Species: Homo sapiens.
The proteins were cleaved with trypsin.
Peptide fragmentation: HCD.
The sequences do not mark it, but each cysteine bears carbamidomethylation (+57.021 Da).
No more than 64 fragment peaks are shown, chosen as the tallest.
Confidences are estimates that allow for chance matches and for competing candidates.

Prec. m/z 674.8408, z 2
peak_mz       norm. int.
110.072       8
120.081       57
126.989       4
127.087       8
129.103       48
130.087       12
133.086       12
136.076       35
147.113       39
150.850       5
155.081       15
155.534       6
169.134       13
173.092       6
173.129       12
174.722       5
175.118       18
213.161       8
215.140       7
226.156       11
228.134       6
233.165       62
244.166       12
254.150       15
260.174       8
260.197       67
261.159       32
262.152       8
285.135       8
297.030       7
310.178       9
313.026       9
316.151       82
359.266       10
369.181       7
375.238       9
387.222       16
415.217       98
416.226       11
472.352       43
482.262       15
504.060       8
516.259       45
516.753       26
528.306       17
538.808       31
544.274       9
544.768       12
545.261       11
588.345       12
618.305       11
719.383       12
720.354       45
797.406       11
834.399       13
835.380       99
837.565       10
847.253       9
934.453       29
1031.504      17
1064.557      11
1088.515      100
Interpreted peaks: y1 = 175.118, y2 = 262.152, y3 = 375.238, y6 = 720.354, y7 = 835.380, y8 = 934.453, y9 = 1031.504, y9²⁺ = 516.259, y10 = 1088.515, y10²⁺ = 544.768, y11²⁺ = 618.305, b2 = 261.159, a2 = 233.165, internal GPV = 254.150, internal GPVD = 369.181, imm. F = 120.081
Peptide call: LFGPVDSEQ[+0.9840]LSR
Reliability: 0.99
Monoisotopic mass: 1347.6670 Da | Protein match: Cyclin-dependent kinase inhibitor 1 (CDKN1A, P38936) | Observed mass: 1347.667 Da